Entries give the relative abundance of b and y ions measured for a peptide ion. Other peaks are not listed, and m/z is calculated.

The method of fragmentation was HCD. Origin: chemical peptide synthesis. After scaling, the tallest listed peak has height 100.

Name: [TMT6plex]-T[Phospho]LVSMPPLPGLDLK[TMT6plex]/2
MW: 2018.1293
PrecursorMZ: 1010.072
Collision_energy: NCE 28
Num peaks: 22
376.276 13 y1+
411.184 21 b1+
489.360 35 y2+
524.268 8 b2+
589.871 11 y9++
604.387 6 y3+
623.337 39 b3+
710.369 6 b4+
717.471 2 y4+
774.492 2 y5+
841.409 41 b5+
871.545 42 y6+
938.462 2 b6+
984.629 4 y7+
1081.682 9 y8+
1148.599 9 b8+
1178.735 100 y9+
1309.775 8 y10+
1396.807 16 y11+
1495.876 4 y12+
1530.784 3 b12+
1608.960 6 y13+

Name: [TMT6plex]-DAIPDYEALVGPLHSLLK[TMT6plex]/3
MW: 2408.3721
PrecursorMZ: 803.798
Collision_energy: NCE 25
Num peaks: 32
345.197 6 b1+
376.276 35 y1+
413.771 33 y5++
416.234 6 b2+
489.360 24 y2+
518.839 68 y7++
529.318 51 b3+
547.350 100 y8++
596.884 37 y9++
602.444 18 y3+
653.426 11 y10++
688.945 17 y11++
689.476 57 y4+
741.398 22 b5+
826.535 28 y5+
834.998 23 y13++
860.959 39 b14++
904.461 26 b6+
939.619 4 y6+
941.038 28 y15++
961.017 17 b16++
997.580 4 y16++
1017.559 22 b17++
1033.098 4 y17++
1036.672 34 y7+
1093.693 66 y8+
1104.541 32 b8+
1192.761 16 y9+
1217.625 22 b9+
1316.694 33 b10+
1373.715 21 b11+
1583.852 4 b13+

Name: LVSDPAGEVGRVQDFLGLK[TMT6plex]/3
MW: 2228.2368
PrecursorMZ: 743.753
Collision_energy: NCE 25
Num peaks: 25
213.160 32 b2+
300.192 5 b3+
376.276 20 y1+
415.219 18 b4+
489.360 8 y2+
525.313 3 y7++
546.381 40 y3+
659.465 12 y4+
681.409 11 y10++
712.362 8 b14++
730.943 17 y11++
769.373 3 b8+
785.897 7 b15++
795.464 6 y12++
806.534 6 y5+
823.975 19 y13++
842.439 10 b16++
859.494 10 y14++
868.441 3 b9+
870.949 3 b17++
908.020 99 y15++
921.561 6 y6+
965.533 17 y16++
1009.049 100 y17++
1058.584 4 y18++

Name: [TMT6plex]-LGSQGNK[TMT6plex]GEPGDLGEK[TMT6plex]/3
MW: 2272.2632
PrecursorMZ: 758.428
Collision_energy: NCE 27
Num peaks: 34
343.254 28 b1+
376.276 42 y1+
400.276 11 b2+
472.766 8 y7++
487.308 12 b3+
505.318 11 y2+
562.340 34 y3+
572.348 17 b7++
600.859 17 b8++
615.366 12 b4+
665.380 99 b9++
672.388 7 b5+
675.424 85 y4+
713.906 5 b10++
742.417 6 b11++
744.427 11 y10++
786.431 14 b6+
790.451 11 y5+
799.931 81 b12++
801.449 9 y11++
829.959 11 y12++
847.472 11 y6+
856.473 7 b13++
884.983 7 b14++
893.989 5 y13++
937.505 6 y14++
944.525 100 y7+
949.505 13 b15++
966.015 32 y15++
1073.568 5 y8+
1130.589 16 y9+
1200.710 3 b8+
1329.753 14 b9+
1598.854 4 b12+

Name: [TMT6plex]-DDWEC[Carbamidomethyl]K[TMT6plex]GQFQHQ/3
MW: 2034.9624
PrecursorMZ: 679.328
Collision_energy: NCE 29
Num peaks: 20
147.076 21 y1+
284.135 53 y2+
345.197 11 b1+
412.194 3 y3+
460.224 25 b2+
551.304 1 y7++
559.262 4 y4+
631.319 18 y8++
646.303 8 b3+
646.821 24 b6++
675.332 13 b7++
695.840 2 y9++
739.361 62 b8++
744.342 3 y6+
775.346 10 b4+
788.880 9 y10++
812.895 47 b9++
846.393 2 y11++
876.924 100 b10++
945.454 11 b11++

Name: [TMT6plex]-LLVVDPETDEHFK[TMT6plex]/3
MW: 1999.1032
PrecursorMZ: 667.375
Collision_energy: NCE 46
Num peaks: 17
330.705 14 y3++
343.254 78 b1+
376.276 65 y1+
395.226 1 y4++
456.338 100 b2+
503.264 3 y6++
523.344 94 y2+
555.407 84 b3+
616.311 2 y8++
654.475 21 b4+
660.403 17 y3+
769.502 68 b5+
789.446 6 y4+
904.473 3 y5+
995.597 1 b7+
1005.520 2 y6+
1231.616 1 y8+

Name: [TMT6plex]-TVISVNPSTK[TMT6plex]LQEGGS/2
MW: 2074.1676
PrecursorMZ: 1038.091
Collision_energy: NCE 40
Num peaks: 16
331.218 96 b1+
430.286 100 b2+
543.370 61 b3+
630.402 65 b4+
729.471 30 b5+
743.456 10 b10++
799.998 3 b11++
843.514 29 b6+
864.027 3 b12++
947.536 9 y7+
985.570 3 b15++
1048.584 5 y8+
1128.646 5 b9+
1135.616 2 y9+
1232.668 13 y10+
1346.711 3 y11+

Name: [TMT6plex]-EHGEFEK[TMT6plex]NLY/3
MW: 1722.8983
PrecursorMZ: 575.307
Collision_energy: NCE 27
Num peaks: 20
182.081 10 y1+
248.639 10 b2++
277.150 16 b3++
295.165 10 y2+
341.672 71 b4++
359.213 6 b1+
415.206 32 b5++
479.727 45 b6++
496.272 26 b2+
553.293 10 b3+
658.356 74 b7++
682.336 35 b4+
683.354 10 y9++
715.377 100 b8++
766.466 35 y4+
771.919 16 b9++
829.404 6 b5+
895.509 23 y5+
958.447 6 b6+
1042.577 19 y6+

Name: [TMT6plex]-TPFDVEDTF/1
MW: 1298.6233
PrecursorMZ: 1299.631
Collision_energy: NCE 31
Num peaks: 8
331.218 45 b1+
575.339 10 b3+
690.366 100 b4+
789.434 18 b5+
918.477 17 b6+
969.420 13 y8+
1033.504 45 b7+
1134.552 9 b8+

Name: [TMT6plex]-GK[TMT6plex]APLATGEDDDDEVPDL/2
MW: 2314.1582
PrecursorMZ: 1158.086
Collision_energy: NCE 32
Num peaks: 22
247.129 3 y2+
344.182 30 y3+
443.250 3 y4+
642.390 6 b9++
644.450 4 b2+
699.903 13 b10++
715.487 8 b3+
757.417 13 b11++
814.930 16 b12++
872.444 47 b13++
925.624 5 b5+
936.965 100 b14++
986.499 44 b15++
996.661 5 b6+
1092.539 5 b17++
1097.708 3 b7+
1283.772 1 b9+
1398.799 1 b10+
1513.826 1 b11+
1743.880 1 b13+
1872.923 1 b14+
1971.991 1 b15+